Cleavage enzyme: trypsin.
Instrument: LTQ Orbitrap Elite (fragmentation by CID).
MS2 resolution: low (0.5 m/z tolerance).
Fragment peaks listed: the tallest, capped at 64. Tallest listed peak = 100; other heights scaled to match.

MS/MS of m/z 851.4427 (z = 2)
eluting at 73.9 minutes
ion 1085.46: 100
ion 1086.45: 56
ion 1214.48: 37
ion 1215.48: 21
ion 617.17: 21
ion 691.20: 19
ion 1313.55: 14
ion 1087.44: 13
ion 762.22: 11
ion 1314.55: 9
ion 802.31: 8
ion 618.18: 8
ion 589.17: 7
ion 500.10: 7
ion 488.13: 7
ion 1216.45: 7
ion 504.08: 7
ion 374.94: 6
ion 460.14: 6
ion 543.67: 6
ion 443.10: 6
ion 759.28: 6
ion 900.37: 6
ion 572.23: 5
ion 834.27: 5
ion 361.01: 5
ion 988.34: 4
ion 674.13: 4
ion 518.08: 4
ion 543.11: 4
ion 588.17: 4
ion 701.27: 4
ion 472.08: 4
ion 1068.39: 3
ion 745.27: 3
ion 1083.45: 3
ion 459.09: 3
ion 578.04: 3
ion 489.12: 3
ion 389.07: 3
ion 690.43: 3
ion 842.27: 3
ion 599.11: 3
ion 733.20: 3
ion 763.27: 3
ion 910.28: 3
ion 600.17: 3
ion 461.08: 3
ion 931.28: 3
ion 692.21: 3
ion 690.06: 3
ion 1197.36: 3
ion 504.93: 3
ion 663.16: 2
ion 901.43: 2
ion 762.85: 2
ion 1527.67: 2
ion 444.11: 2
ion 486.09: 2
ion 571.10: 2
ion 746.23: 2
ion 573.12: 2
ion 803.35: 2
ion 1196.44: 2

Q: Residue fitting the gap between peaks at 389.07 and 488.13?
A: gap=99.06; residue=valine (V); residue mass=99.07

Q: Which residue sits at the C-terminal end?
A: R, arginine.

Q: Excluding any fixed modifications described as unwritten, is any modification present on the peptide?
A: No modification to report.

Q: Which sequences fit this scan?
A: LAGFVEPGETIENAVR
Match probability: 0.99

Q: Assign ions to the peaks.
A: 389.07 b(4), 459.09 y(4), 460.14 a(5), 488.13 b(5), 489.12 b(5) M+1, 571.10 y(5)-NH3, 588.17 y(5), 589.17 a(6), 599.11 b(6)-H2O, 617.17 b(6), 618.18 b(6) M+1, 701.27 y(6), 759.28 y(14)^2, 802.31 y(7), 803.35 y(7) M+1, 900.37 b(9), 901.43 b(9) M+1, 931.28 y(8), 988.34 y(9), 1068.39 y(10)-NH3, 1085.46 y(10), 1086.45 y(10) M+1, 1196.44 y(11)-H2O, 1214.48 y(11), 1215.48 y(11) M+1, 1313.55 y(12), 1314.55 y(12) M+1, 1527.67 b(15)

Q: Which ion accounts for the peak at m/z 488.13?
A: The signal at m/z 488.13 is annotated b(5): the first 5 residues (LAGFV), charge 1+.

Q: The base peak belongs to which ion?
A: m/z 1085.46 is labelled y(10), which refers to the last 10 residues (PGETIENAVR), charge 1+.

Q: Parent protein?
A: NAD(+) diphosphatase (GGE16_005451, A0AAE2MQ82, Rhizobium leguminosarum), residues 212 to 227 (shared; other genes: 4).

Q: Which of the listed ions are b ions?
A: b4, b5, b6, b9 and b15.